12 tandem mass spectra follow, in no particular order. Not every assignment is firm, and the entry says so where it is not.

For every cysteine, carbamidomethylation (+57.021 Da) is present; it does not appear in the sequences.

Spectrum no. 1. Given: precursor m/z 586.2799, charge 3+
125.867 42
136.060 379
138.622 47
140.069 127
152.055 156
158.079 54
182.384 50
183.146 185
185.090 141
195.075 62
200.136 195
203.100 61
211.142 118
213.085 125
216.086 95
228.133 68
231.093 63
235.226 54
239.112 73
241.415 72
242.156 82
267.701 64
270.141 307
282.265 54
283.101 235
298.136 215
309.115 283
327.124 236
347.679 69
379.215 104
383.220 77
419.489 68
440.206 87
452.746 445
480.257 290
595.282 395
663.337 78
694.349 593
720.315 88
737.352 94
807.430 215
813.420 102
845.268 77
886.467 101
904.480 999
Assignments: {"y2 +SK[Label:13C(6)15N(2)]": 242.156, "y3 +H": 379.215, "y4 +T": 480.257, "y5 +D": 595.282, "y6 +V": 694.349, "y6^2": 347.679, "y7 +L": 807.430, "y8 +P": 904.480, "y8^2": 452.746, "b2 +ET": 231.093, "y8-H2O": 886.467, "b2-H2O": 213.085, "b3-H2O": 327.124, "b4-H2O": 440.206, "a2": 203.100, "internal LP-CO": 183.146, "internal NL-CO": 200.136, "internal LP": 211.142, "internal NL": 228.133, "internal TH": 239.112, "internal PLVDTH": 663.337}
Potential peptides:
1. ETNLDS[Phospho]LPLVDTHSK[Label:13C(6)15N(2)]: 0.90
2. ET[Phospho]NLDSLPLVDTHSK[Label:13C(6)15N(2)]: 0.10
The fragments leave the site open.
Elemental formula: C65[13C]6H118N17[15N]2O30P
Explained intensity: 61%

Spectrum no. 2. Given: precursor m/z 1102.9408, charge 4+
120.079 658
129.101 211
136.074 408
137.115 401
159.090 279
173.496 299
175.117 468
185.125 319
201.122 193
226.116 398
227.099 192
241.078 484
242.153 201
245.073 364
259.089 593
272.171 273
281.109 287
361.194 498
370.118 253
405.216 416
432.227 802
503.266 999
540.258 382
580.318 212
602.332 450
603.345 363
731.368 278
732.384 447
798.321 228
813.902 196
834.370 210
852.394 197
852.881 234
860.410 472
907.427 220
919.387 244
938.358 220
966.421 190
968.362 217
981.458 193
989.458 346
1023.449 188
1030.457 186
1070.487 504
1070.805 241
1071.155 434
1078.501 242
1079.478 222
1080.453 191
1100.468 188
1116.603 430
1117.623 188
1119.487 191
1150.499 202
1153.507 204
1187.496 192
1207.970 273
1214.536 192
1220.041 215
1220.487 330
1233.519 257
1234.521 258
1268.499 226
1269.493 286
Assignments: none
Potential peptides: unassigned

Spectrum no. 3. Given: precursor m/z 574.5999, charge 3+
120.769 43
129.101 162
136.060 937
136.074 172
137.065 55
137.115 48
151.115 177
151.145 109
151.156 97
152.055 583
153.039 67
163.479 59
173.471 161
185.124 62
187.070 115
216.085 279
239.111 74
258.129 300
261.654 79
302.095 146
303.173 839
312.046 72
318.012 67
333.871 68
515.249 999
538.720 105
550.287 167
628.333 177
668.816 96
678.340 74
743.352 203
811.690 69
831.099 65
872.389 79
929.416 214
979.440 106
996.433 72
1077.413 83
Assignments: none
Potential peptides: no confident match

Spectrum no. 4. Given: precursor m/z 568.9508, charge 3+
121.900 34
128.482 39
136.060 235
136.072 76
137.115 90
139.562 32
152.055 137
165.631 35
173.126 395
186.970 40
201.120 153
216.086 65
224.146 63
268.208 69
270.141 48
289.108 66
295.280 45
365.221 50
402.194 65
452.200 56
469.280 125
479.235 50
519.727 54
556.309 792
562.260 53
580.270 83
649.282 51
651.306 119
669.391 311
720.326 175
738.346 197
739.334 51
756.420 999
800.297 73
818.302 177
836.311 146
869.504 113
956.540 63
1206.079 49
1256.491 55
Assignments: {"y2 +LK[Label:13C(6)15N(2)]": 268.208, "y4 +SN": 469.280, "y5 +S": 556.309, "y6 +L": 669.391, "y7 +S": 756.420, "y8 +I": 869.504, "y9 +S": 956.540, "b2 +SK[Label:13C(6)15N(2)]": 224.146, "b5^2 +S[Phospho]DA": 289.108, "b8 +TAS": 836.311, "y1-H2O": 137.115, "y3-NH3": 365.221, "y5-NH3^2": 270.141, "b5-H3PO4": 479.235, "b6-H3PO4": 580.270, "b7-H3PO4": 651.306, "b8-H3PO4": 738.346, "b8-H2O": 818.302, "internal SI-CO": 173.126, "internal SI": 201.120, "internal LSSN": 402.194}
Potential peptides:
1. SK[Label:13C(6)15N(2)]S[Phospho]DATASISLSSNLK[Label:13C(6)15N(2)]: 0.75
2. S[Phospho]K[Label:13C(6)15N(2)]SDATASISLSSNLK[Label:13C(6)15N(2)]: 0.15
3. SK[Label:13C(6)15N(2)]SDAT[Phospho]ASISLSSNLK[Label:13C(6)15N(2)]: 0.10
The fragments leave the site open.

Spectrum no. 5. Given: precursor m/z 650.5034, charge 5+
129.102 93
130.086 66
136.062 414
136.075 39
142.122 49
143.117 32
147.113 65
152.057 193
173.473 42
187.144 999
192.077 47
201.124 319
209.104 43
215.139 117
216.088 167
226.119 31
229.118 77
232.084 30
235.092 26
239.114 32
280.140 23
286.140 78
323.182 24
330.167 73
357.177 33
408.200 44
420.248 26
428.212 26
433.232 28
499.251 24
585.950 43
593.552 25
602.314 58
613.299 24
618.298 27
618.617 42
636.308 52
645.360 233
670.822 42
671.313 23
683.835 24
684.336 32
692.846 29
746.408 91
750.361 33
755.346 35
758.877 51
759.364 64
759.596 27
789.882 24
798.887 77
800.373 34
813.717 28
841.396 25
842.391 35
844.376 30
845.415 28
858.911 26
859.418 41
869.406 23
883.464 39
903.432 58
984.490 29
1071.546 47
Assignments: none
Potential peptides: unidentified

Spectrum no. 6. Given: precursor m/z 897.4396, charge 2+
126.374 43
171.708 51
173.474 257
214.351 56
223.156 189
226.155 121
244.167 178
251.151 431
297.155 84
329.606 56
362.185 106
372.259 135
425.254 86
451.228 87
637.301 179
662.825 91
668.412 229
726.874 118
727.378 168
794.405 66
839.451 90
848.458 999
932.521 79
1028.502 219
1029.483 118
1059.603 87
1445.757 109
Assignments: none
Potential peptides: not identified

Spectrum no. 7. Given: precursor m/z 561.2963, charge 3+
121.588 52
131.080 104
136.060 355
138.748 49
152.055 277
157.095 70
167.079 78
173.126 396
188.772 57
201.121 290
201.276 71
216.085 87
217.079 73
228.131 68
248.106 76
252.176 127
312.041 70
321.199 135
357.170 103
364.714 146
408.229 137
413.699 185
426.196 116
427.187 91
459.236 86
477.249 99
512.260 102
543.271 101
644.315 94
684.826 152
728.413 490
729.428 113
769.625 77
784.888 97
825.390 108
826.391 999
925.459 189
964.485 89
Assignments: {"y2 +PK[Label:13C(6)15N(2)]": 252.176, "y7": 826.391, "y7^2": 413.699, "y8 +V": 925.459, "y13^2": 684.826, "y15^2 +SL": 784.888, "b2 +LS": 201.121, "b7": 644.315, "y3-H3PO4": 321.199, "y7-H3PO4": 728.413, "y7-H3PO4^2": 364.714, "b5-H2O": 512.260, "a2": 173.126, "internal SE": 217.079, "internal GGL": 228.131, "internal EGGL": 357.170, "internal PSSK[Label:13C(6)15N(2)]": 408.229, "y7-H3PO4+i": 729.428}
Potential peptides:
1. LSLSEGGLVPSSK[Label:13C(6)15N(2)]S[Phospho]PK[Label:13C(6)15N(2)]: 0.95
Elemental formula: C57[13C]12H121N14[15N]4O27P
Explained intensity: 65%

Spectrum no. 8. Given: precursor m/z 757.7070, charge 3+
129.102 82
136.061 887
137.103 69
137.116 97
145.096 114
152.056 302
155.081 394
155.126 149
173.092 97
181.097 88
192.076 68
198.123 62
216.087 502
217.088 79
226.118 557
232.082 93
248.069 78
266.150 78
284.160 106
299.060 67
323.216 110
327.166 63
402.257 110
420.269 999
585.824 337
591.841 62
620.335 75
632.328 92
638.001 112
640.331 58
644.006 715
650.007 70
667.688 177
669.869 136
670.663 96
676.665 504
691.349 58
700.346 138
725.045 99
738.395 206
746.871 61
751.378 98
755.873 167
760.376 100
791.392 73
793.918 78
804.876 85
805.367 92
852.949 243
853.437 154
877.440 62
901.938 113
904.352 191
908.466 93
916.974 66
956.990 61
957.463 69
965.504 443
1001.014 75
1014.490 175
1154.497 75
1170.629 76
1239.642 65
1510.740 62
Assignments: {"y1 +K[Label:13C(6)15N(2)]": 155.126, "y3 +PA": 323.216, "y4 +P": 420.269, "y10": 1170.629, "y10^2": 585.824, "y15^2": 901.938, "y17^2 +PQ": 1014.490, "y17^3": 676.665, "y18^3 +A": 700.346, "b2 +AT": 173.092, "y1-H2O": 137.116, "y4-H2O": 402.257, "y5-H2O^2": 266.150, "y11-H3PO4^2": 620.335, "y12-H3PO4^2": 669.869, "y13-H3PO4^2": 738.395, "y15-H3PO4^2": 852.949, "y16-H3PO4^2": 916.974, "y16-NH3^2": 957.463, "y17-H3PO4^2": 965.504, "y18-H3PO4^2": 1001.014, "b2-H2O": 155.081, "b3-H2O": 226.118, "b16-H3PO4^2": 877.440, "a2": 145.096, "parent-H3PO4^3": 725.045, "internal PQT": 327.166, "internal PQTQHV": 691.349, "internal PMR[Label:13C(6)15N(4)]QVE": 751.378, "y15-H3PO4^2+i": 853.437}
Potential peptides:
1. ATAPQTQHVS[Phospho]PMR[Label:13C(6)15N(4)]QVEPPAK[Label:13C(6)15N(2)]: 0.99
Elemental formula: C81[13C]12H154N23[15N]6O32PS
Explained intensity: 54%

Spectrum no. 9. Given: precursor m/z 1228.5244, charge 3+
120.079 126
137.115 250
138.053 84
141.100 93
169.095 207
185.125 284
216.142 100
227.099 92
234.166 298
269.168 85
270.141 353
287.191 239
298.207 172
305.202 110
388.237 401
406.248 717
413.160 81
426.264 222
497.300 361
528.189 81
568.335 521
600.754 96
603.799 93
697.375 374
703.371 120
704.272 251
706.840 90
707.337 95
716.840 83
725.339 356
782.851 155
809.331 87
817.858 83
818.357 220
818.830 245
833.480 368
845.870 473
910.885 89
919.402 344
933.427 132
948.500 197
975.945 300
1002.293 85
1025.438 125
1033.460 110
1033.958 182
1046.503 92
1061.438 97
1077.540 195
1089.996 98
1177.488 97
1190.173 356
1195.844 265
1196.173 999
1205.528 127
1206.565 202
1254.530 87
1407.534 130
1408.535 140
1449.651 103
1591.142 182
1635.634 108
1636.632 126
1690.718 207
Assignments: {"y1 +R[Label:13C(6)15N(4)]": 185.125, "y2 +L": 298.207, "y3 +Q": 426.264, "y4 +A": 497.300, "y5 +A": 568.335, "y6 +E": 697.375, "y7 +K[Label:13C(6)15N(2)]": 833.480, "y8 +D": 948.500, "y9 +E": 1077.540, "y10^2 +E": 603.799, "y12 +NE": 1449.651, "y12^2": 725.339, "y13^2 +D": 782.851, "b2 +K[Label:13C(6)15N(2)]P": 234.166, "b3 +A": 305.202, "b4 +T": 406.248, "b7 +PAE": 703.371, "b9 +DD": 933.427, "b11 +ED": 1177.488, "b13 +DD": 1407.534, "b13^2": 704.272, "b15 +ID": 1635.634, "y15-H3PO4": 1690.718, "y15-H3PO4^2": 845.870, "y16-H3PO4^2": 919.402, "y17-H3PO4^2": 975.945, "y18-H3PO4^2": 1033.460, "y19-H3PO4^2": 1089.996, "b3-H2O": 287.191, "b4-H2O": 388.237, "b15-H2O^2": 809.331, "parent-H3PO4^3": 1195.844, "internal PA-CO": 141.100, "internal PA": 169.095, "internal PAT": 270.141, "internal PAED": 413.160, "internal PAEDD": 528.189, "immonium F": 120.079, "y18-H3PO4^2+i": 1033.958, "parent-H3PO4^3+i": 1196.173, "b13+i": 1408.535, "b15+i": 1636.632}
Potential peptides:
1. K[Label:13C(6)15N(2)]PATPAEDDEDDDIDLFGS[Phospho]DNEEEDK[Label:13C(6)15N(2)]EAAQLR[Label:13C(6)15N(4)]: 0.99
Elemental formula: C129[13C]18H226N31[15N]8O68P
Explained intensity: 78%

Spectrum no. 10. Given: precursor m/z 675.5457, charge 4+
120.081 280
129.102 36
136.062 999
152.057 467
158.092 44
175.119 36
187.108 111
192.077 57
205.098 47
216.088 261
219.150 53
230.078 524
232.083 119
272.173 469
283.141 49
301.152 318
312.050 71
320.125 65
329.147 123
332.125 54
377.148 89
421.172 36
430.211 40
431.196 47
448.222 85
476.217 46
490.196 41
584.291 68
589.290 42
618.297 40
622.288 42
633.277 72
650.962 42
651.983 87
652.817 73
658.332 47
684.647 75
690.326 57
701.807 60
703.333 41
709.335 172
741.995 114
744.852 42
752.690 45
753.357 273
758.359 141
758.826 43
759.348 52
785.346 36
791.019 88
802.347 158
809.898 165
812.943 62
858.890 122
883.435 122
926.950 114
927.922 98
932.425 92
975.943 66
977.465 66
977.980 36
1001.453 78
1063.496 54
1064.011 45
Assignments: {"y1 +R": 175.119, "y2 +P": 272.173, "y12^2": 633.277, "y13^2 +H": 701.807, "y14^2 +N": 758.826, "y15^2 +S": 802.347, "y16^2 +L": 858.890, "y17^2 +F": 932.425, "y18^2 +S": 975.943, "y18^3": 650.962, "y19^3 +T": 684.647, "y21^3 +GD": 741.995, "y22^3 +F": 791.019, "b3 +GGD": 230.078, "b4 +V": 329.147, "b5 +F": 476.217, "y1-NH3": 158.092, "y12-H3PO4^2": 584.291, "y13-H3PO4^2": 652.817, "y15-H3PO4^2": 753.357, "y16-H3PO4^2": 809.898, "y17-H3PO4^2": 883.435, "y18-H3PO4^2": 926.950, "y21-H3PO4^2": 1063.496, "a4": 301.152, "a5": 448.222, "internal FG": 205.098, "internal FGD": 320.125, "internal FGDT": 421.172, "immonium F": 120.081, "y21-H3PO4^2+i": 1064.011}
Potential peptides:
1. GGDVFGDTSFLSNHGGSSGSTHRS[Phospho]PR: 0.70
2. GGDVFGDTSFLSNHGGS[Phospho]SGSTHRSPR: 0.15
3. GGDVFGDTSFLSNHGGSS[Phospho]GSTHRSPR: 0.10
The fragments leave the site open.

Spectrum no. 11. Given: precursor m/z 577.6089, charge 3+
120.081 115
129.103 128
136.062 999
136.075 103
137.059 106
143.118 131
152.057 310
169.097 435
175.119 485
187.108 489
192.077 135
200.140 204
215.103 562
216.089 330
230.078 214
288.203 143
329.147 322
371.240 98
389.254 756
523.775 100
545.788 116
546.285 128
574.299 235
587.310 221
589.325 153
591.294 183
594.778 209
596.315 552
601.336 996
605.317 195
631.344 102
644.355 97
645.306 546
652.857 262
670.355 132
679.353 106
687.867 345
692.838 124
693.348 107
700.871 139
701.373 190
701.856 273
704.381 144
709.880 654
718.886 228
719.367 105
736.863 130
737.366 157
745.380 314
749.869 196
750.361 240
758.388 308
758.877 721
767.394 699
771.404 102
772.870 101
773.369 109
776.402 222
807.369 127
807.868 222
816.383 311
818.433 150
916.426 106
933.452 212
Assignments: {"y1 +R": 175.119, "y2 +L": 288.203, "y3 +T": 389.254, "y5 +PD": 601.336, "y9^2": 594.778, "y10^2 +T": 645.306, "y11^2 +L": 701.856, "y12^2 +N": 758.877, "y13^2 +D": 816.383, "b2 +VD": 215.103, "b3 +N": 329.147, "y3-H2O": 371.240, "y6-H3PO4": 670.355, "y7-H3PO4": 771.404, "y9-H3PO4^2": 545.788, "y10-H3PO4^2": 596.315, "y11-H3PO4^2": 652.857, "y11-H2O^2": 692.838, "y11-NH3^2": 693.348, "y12-H3PO4^2": 709.880, "y12-H2O^2": 749.869, "y12-NH3^2": 750.361, "y13-H3PO4^2": 767.394, "y13-H2O^2": 807.369, "y13-NH3^2": 807.868, "a2": 187.108, "internal DN": 230.078, "immonium Y": 136.075, "y9-H3PO4^2+i": 546.285}
Potential peptides:
1. VDNLTYRTS[Phospho]PDTLR: 0.95
Elemental formula: C70H116N21O28P
Explained intensity: 58%

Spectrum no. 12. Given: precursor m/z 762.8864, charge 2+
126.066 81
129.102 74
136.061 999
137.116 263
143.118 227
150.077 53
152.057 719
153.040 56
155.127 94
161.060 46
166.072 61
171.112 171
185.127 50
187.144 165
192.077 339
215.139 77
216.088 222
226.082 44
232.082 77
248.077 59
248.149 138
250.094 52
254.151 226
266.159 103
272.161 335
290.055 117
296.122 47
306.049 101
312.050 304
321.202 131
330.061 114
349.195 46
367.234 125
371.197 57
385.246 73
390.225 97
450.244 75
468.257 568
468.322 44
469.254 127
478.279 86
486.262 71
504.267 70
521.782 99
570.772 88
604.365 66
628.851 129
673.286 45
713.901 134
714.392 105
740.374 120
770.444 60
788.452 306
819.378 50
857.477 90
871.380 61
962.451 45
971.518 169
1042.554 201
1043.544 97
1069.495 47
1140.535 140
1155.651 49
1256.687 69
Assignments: {"y1 +K[Label:13C(6)15N(2)]": 155.127, "y3 +SE": 371.197, "y4 +P": 468.257, "y5 +K[Label:13C(6)15N(2)]": 604.365, "y7 +PS": 788.452, "y9 +NS[Phospho]": 1069.495, "y10 +A": 1140.535, "y10^2": 570.772, "b2 +AV": 171.112, "b3 +T": 272.161, "b4 +I": 385.246, "y1-H2O": 137.116, "y2-H2O": 266.159, "y4-H2O": 450.244, "y7-H2O": 770.444, "y8-H3PO4": 857.477, "y9-H3PO4": 971.518, "y9-H3PO4^2": 486.262, "y10-H3PO4": 1042.554, "y10-H3PO4^2": 521.782, "y11-H3PO4": 1155.651, "y12-H3PO4": 1256.687, "y12-H3PO4^2": 628.851, "b3-H2O": 254.151, "b4-H2O": 367.234, "a2": 143.118, "parent-H3PO4^2": 713.901, "internal IA": 185.127, "internal TI-CO": 187.144, "internal TI": 215.139, "internal PSK[Label:13C(6)15N(2)]": 321.202, "y4+i": 469.254, "parent-H3PO4^2+i": 714.392, "y10-H3PO4+i": 1043.544}
Potential peptides:
1. AVTIANS[Phospho]PSK[Label:13C(6)15N(2)]PSEK[Label:13C(6)15N(2)]: 0.98
Elemental formula: C49[13C]12H106N13[15N]4O25P
Explained intensity: 52%

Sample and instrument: The sample originates from Homo sapiens. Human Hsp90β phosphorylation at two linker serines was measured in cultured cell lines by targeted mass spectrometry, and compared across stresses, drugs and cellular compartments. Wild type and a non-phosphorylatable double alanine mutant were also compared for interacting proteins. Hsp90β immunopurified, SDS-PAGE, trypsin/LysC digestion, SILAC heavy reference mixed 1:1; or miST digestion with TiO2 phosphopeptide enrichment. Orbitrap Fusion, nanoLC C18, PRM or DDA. Acquired on Orbitrap Fusion.